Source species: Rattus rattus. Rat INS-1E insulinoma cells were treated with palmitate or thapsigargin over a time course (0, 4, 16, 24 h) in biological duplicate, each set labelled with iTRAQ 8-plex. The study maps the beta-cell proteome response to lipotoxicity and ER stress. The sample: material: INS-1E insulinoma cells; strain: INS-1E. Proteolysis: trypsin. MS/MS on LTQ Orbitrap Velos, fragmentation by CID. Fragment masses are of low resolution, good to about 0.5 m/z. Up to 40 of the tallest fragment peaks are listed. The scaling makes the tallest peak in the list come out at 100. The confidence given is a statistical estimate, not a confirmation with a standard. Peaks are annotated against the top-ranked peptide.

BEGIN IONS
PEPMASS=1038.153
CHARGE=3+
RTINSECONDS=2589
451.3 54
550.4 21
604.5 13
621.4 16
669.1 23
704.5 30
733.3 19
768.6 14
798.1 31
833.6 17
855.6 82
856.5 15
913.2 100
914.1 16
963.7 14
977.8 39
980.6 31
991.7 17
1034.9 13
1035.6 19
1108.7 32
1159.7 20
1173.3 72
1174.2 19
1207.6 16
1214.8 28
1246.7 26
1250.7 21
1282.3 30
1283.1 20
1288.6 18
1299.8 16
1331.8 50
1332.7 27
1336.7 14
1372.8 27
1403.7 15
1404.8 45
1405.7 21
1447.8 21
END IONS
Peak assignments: 451.3 y1 +K[+304.2054] | 550.4 y2 +V | 621.4 y3 +A | 768.6 y4 +M[+15.9949] | 1159.7 y7 +DFE | 1288.6 y8 +E | 1403.7 y9 +D | 991.7 b6 | 1207.6 b8 +SE | 1336.7 b9 +E | 669.1 b9++ | 733.3 b10++ +E | 798.1 b11++ +E | 855.6 b12++ +D | 913.2 b13++ +D | 977.8 b14++ +E | 1034.9 b15++ +D | 1108.7 b16++ +F | 1173.3 b17++ +E | 1246.7 b18++ +M[+15.9949] | 1282.3 b19++ +A | 1331.8 b20++ +V | 604.5 b8++ or y3-NH3
Best candidate: [+304.2054]-NRPGYVSEEEEDDEDFEM[+15.9949]AVK[+304.2054] (0.99)
PTMs: an iTRAQ 8-plex tag on the N-terminus, oxidation on M18 and an iTRAQ 8-plex tag on K21; Chemical formula: C118[13C]14H202N32[15N]2O50S; Theoretical neutral mass: 3111.4440 Da; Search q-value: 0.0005; Source protein: E3 SUMO-protein ligase RanBP2 (Ranbp2, A0A8I5YC36); Location: 2560-2580; Precursor neutral mass: 3111.437 Da; Order not fixed by the main ion series: N1-V6, S7-E8